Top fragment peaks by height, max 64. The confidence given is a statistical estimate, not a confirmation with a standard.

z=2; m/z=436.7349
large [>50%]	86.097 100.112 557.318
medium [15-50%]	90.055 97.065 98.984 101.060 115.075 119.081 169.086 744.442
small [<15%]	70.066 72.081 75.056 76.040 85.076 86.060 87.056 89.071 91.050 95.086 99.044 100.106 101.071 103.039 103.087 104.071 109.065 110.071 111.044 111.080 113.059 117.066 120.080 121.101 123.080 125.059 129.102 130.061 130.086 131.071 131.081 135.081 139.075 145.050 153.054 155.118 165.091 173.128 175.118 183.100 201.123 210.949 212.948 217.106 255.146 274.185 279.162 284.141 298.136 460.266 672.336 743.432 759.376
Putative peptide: LSDPWVR 99%
Modifications: none | Chemical formula: C40H61N11O11 | Calculated monoisotopic mass: 871.4552 Da | Error: +0.1 ppm | Bonds covered: 6 of 6 | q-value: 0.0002 | Precursor neutral mass: 871.455 Da | Order not fixed by the main ion series: none
Matched peaks: 175.118 -> y1, 274.185 -> y2, 460.266 -> y3, 557.318 -> y4, 279.162 -> y4++, 672.336 -> y5, 759.376 -> y6, 201.123 -> b2, 298.136 -> b3-H2O, 173.128 -> a2, 70.066 -> imm(P), 72.081 -> imm(V), 86.097 -> imm(L/I)

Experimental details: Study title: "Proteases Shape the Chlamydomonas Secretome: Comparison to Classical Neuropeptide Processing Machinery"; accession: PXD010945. Organism: Chlamydomonas reinhardtii. Conditions of this sample: material: soluble secretome of mating gametes; extract: SDS-PAGE gel slice, tryptic digest. Proteins were subjected to digestion with trypsin. Mass spectrometer: Orbitrap Fusion.